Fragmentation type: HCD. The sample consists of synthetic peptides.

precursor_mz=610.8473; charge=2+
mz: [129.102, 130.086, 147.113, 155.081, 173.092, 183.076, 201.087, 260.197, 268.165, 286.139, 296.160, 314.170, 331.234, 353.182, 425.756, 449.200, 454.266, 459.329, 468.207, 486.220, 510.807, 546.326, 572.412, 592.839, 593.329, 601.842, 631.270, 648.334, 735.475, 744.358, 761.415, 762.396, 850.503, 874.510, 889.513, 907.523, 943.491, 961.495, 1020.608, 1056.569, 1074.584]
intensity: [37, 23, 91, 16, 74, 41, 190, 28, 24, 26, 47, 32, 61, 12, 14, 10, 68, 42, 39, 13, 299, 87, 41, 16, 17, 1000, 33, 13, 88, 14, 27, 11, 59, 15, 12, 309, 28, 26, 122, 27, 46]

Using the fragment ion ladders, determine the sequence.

The precursor at m/z 610.8473, charge 2+, has a neutral mass of 1219.680 Da.

Reading the y ions from the C-terminus, with water plus a proton (19.018) as the start:
y1 147.113: +128.095 = K
y2 260.197: +113.084 = L/I
y3 331.234: +71.037 = A
y4 459.329: +128.095 = K
y5 572.412: +113.083 = L/I
y6 735.475: +163.063 = Y
y7 850.503: +115.028 = D
y8 907.523: +57.020 = G
y9 1020.608: +113.085 = L/I
Last y ion to MH+: 200.08 = a gap consistent with A + E

b-ion ladder, read starting at the N-terminus, from a single proton (1.007):
b2 201.087: +200.080 = a gap consistent with A + E
b3 314.170: +113.083 = L/I
b5 486.220: +172.050 = a gap consistent with D + G
b ion 961.495: +475.275 = a stretch of undetermined residues
b ion 1074.584: +113.089 = L/I
Last b -> MH+ - H2O (whole peptide): 128.09 = K

Result: <gap 200.080>LGDYLKALK, incomplete where a mass is shown. Leu and Ile weigh the same, so both are written L.

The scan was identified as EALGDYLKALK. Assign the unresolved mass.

200.080 = EA (calculated 200.080)
Whole peptide: calculated 1219.681 Da, measured 1219.680.

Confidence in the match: high
Identified fragments: 147.113 y_1, 260.197 y_2, 331.234 y_3, 459.329 y_4, 572.412 y_5, 735.475 y_6, 850.503 y_7, 425.756 y_7^2+, 907.523 y_8, 454.266 y_8^2+, 1020.608 y_9, 510.807 y_9^2+, 546.326 y_10^2+, 201.087 b_2, 314.170 b_3, 486.220 b_5, 961.495 b_9, 1074.584 b_10, 129.102 y_1-H2O, 130.086 y_1-NH3, 889.513 y_8-H2O, 183.076 b_2-H2O, 296.160 b_3-H2O, 353.182 b_4-H2O, 468.207 b_5-H2O, 631.270 b_6-H2O, 744.358 b_7-H2O, 943.491 b_9-H2O, 1056.569 b_10-H2O, 173.092 a_2, 601.842 precursor-H2O^2+, 286.139 internal-LGD, 449.200 internal-LGDY